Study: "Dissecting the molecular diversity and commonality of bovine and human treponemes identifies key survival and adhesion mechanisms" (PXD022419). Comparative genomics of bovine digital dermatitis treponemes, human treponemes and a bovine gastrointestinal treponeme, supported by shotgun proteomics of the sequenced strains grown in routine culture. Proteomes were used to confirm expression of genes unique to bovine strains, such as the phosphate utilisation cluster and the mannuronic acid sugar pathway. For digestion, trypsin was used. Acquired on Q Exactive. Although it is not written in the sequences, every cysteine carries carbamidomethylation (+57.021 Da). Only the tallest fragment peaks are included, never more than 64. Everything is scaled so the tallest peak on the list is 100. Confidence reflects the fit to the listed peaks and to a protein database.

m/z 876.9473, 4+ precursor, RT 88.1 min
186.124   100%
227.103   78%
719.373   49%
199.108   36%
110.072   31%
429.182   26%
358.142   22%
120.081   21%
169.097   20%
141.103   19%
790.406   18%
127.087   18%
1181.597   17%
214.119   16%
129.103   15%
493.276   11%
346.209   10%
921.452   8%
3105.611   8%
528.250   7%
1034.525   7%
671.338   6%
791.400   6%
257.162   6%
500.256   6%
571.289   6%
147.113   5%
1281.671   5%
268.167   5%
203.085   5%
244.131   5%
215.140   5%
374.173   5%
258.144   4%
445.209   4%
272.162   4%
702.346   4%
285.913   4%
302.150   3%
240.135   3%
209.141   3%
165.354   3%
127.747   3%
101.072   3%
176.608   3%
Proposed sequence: NVPEMAVATLIDFDKGLSGEHVFLMAPEFAQK
Match confidence: fairly high, 90%
Formula: C159H246N38O47S2 | Error: +3.8 ppm | Intensity explained: 86% | Bond coverage: 8 of 31 | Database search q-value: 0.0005 | Protein match: Flagellar motor switch protein FliN (fliN, A0A0B7H0B5) | Position in protein: 83-114 | Residues the ladder does not order: N1-V2, P3-V22, F23-L24, P27-E28, A30-Q31
Fragment assignments: 147.113 [y1], 346.209 [y3], 493.276 [y4], 719.373 [y6], 790.406 [y7], 921.452 [y8], 1181.597 [y10], 214.119 [b2], 129.103 [y1-H2O], 257.162 [y2-H2O], 258.144 [y2-NH3], 702.346 [y6-NH3], 186.124 [a2], 141.103 [internal-AP-CO], 169.097 [internal-AP], 199.108 [internal-PE-CO], 203.085 [internal-MA], 215.140 [internal-TL], 227.103 [internal-PE], 244.131 [internal-DK], 272.162 [internal-VAT], 358.142 [internal-PEM], 374.173 [internal-PEF], 429.182 [internal-PEMA], 445.209 [internal-APEF], 528.250 [internal-PEMAV], 101.072 [Imm-Q], 110.072 [Imm-H], 120.081 [Imm-F]